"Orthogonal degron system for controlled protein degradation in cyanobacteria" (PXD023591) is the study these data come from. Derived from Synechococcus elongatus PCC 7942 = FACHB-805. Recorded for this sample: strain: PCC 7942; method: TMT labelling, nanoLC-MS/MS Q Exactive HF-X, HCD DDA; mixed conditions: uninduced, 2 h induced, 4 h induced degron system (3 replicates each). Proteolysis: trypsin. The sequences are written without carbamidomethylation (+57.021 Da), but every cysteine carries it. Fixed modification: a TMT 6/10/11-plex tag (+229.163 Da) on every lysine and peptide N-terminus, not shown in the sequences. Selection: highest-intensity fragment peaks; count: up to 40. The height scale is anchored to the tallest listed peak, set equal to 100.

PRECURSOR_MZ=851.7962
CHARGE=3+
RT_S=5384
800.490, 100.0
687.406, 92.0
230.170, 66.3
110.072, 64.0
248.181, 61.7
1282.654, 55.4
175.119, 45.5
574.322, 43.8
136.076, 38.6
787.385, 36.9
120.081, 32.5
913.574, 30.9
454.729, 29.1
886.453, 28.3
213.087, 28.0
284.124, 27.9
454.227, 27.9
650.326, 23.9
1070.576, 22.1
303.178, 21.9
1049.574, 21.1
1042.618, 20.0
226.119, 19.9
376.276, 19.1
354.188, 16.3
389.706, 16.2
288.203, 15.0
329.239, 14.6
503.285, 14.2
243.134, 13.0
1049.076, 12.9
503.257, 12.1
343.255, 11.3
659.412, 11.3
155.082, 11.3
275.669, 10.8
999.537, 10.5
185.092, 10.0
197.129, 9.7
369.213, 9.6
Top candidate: LCALLLETQPDAIVHFAEQR (confident)
Share of listed intensity explained: 73% | Bond coverage: 16 of 19 | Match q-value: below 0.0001 | From protein: SqdB (sqdB, Q54734) | Position in protein: 82-101 | Taxon: Synechococcus elongatus
Fragment assignments:
110.072	immonium H
120.081	immonium F
175.119	y1
185.092	int PD-CO
213.087	int PD
226.119	int QP
230.170	intact tag
243.134	int LE
284.124	int PDA
303.178	y2
343.255	b1
503.257	y4
503.285	b2
574.322	b3
650.326	y5
659.412	a4
687.406	b4
787.385	y6
800.490	b5
886.453	y7
913.574	b6
999.537	y8
1042.618	b7
1070.576	y9
1282.654	y11